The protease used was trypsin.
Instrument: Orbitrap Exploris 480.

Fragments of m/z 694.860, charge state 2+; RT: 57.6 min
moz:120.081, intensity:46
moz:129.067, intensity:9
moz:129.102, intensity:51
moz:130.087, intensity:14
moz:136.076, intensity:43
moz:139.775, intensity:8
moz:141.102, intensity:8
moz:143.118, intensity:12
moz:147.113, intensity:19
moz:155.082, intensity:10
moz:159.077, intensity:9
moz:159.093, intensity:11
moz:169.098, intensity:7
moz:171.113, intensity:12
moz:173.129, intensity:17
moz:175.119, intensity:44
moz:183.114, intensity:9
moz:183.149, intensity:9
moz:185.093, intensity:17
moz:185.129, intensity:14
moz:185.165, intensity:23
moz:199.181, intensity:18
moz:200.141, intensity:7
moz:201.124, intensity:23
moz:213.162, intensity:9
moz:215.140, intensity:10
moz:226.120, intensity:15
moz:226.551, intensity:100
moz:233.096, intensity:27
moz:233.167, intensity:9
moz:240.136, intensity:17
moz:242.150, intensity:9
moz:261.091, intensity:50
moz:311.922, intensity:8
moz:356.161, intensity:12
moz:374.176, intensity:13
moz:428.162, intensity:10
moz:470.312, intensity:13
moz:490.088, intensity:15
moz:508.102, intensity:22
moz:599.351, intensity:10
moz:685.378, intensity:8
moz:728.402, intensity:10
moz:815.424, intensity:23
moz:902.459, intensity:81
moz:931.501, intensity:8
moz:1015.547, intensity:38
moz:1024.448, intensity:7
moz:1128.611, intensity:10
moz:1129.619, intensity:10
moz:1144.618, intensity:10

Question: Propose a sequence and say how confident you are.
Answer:
1) EMLLSSEEPVVR [confident, 99%]

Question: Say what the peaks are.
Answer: y1 = 175.12, a2 = 233.10, b2 = 261.09, b3-H2O = 356.16, b3 = 374.18, y4 = 470.31, y5 = 599.35, y6 = 728.40, y7 = 815.42, y8 = 902.46, y9 = 1015.55, y10 = 1128.61, y10 M+1 = 1129.62

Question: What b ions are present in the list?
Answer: b2 and b3.

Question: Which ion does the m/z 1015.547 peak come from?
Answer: Peak m/z 1015.547 -> y9: the last 9 residues (LSSEEPVVR), charge 1+.